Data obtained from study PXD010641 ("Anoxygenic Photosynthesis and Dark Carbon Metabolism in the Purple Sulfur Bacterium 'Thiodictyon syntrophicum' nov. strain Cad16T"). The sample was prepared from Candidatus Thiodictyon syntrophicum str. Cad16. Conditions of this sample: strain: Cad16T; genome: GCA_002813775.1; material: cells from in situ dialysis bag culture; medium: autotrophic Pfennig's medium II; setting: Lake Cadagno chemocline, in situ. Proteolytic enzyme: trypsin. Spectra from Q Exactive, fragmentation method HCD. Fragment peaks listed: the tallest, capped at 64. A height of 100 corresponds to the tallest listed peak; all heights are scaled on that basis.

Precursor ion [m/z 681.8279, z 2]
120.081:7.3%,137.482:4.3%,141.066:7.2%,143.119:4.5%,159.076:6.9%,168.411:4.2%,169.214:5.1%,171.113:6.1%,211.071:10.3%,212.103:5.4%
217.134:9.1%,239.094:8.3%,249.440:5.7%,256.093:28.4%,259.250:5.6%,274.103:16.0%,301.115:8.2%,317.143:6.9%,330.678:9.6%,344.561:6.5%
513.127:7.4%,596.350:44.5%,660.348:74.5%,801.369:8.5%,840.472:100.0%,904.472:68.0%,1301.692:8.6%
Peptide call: ASDANPFPALM(+15.99)GR - 90%
Molecular formula: C58H91N17O19S
Backbone bonds with an ion: 4 of 12
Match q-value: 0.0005
Observed mass: 1361.641 Da
Explained peaks:
660.348 y_6
330.678 y_6^2
904.472 y_8
159.076 b_2
274.103 b_3
596.350 y_6-CH4SO
840.472 y_8-CH4SO
141.066 b_2-H2O
256.093 b_3-H2O
212.103 internal NP
301.115 internal DAN
120.081 immonium F